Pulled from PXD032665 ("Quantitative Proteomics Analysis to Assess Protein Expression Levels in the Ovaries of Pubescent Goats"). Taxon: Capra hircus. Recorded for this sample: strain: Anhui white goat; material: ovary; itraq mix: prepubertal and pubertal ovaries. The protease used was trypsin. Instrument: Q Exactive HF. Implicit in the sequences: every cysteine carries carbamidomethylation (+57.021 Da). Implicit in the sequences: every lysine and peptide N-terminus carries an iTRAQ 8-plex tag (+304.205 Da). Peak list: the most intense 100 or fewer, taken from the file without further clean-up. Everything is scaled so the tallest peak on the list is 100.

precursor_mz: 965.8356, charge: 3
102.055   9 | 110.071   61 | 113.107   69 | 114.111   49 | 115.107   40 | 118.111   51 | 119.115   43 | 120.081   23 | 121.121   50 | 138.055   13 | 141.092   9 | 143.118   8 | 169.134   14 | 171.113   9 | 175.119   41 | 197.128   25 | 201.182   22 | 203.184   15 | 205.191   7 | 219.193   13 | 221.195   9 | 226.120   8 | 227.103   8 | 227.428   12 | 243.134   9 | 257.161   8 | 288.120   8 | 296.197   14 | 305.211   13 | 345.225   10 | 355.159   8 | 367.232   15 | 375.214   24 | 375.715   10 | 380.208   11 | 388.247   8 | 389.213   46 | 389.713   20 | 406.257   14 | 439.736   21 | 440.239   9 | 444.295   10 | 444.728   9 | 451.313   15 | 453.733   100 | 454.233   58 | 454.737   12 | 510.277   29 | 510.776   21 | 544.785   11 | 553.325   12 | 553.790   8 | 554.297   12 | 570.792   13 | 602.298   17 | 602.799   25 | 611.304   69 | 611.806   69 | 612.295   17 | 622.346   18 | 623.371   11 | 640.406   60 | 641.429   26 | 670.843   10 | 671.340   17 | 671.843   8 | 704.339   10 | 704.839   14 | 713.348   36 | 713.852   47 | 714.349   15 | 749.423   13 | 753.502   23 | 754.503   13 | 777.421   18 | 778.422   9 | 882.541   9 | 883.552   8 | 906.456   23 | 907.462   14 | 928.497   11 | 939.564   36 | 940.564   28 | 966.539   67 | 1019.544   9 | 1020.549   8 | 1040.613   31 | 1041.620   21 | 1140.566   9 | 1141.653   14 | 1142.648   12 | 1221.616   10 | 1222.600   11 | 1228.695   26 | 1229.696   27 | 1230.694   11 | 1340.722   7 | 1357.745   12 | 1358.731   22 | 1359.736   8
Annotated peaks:
| m/z | ion |
|---|---|
| 175.119 | y1 +R |
| 345.225 | y3 +AV |
| 444.295 | y4 +V |
| 640.406 | y6 +PV |
| 753.502 | y7 +I |
| 882.541 | y8 +E |
| 939.564 | y9 +G |
| 1040.613 | y10 +T |
| 1141.653 | y11 +T |
| 1228.695 | y12 +S |
| 1357.745 | y13 +E |
| 406.257 | b1 +T |
| 553.325 | b2 +F |
| 777.421 | b4 +SH |
| 389.213 | b4²⁺ |
| 906.456 | b5 +E |
| 453.733 | b5²⁺ |
| 1019.544 | b6 +L |
| 510.277 | b6²⁺ |
| 553.790 | b7²⁺ +S |
| 1221.616 | b8 +D |
| 611.304 | b8²⁺ |
| 713.348 | b10²⁺ +FG |
| 257.161 | y2-NH3 |
| 1340.722 | y13-NH3 |
| 622.346 | b3-H2O |
| 380.208 | b4-H2O²⁺ |
| 444.728 | b5-H2O²⁺ |
| 544.785 | b7-H2O²⁺ |
| 602.298 | b8-H2O²⁺ |
| 704.339 | b10-H2O²⁺ |
| 749.423 | a4 |
| 143.118 | int GL-CO |
| 169.134 | int PV-CO |
| 171.113 | int GL |
| 197.128 | int PV |
| 243.134 | int EL |
| 288.120 | int TGE |
| 296.197 | int PVV |
| 367.232 | int PVVA |
| 102.055 | imm. E |
| 110.071 | imm. H |
| 305.211 | whole tag |
| 113.107 | reporter |
| 114.111 | reporter |
| 115.107 | reporter |
| 118.111 | reporter |
| 119.115 | reporter |
| 121.121 | reporter |
| 389.713 | b4²⁺ isotope |
| 454.233 | b5²⁺ isotope |
| 454.737 | b5²⁺ 2nd isotope |
| 510.776 | b6²⁺ isotope |
| 602.799 | b8-H2O²⁺ isotope |
| 611.806 | b8²⁺ isotope |
| 704.839 | b10-H2O²⁺ isotope |
| 713.852 | b10²⁺ isotope |
| 714.349 | b10²⁺ 2nd isotope |
| 754.503 | y7 isotope |
| 778.422 | b4 isotope |
| 883.552 | y8 isotope |
| 907.462 | b5 isotope |
| 940.564 | y9 isotope |
| 1020.549 | b6 isotope |
| 1041.620 | y10 isotope |
| 1142.648 | y11 isotope |
| 1229.696 | y12 isotope |
| 1230.694 | y12 2nd isotope |
Proposed sequence: TFSHELSDFGLESTTGEIPVVAVR, 0.99
Modifications: only the fixed ones; Formula: C122[13C]7H203N32[15N]O42; Mass error: -4.1 ppm; Measured neutral mass: 2894.485 Da; Order not fixed by the main ion series: S3-H4, F9-G10, P19-V20, A22-V23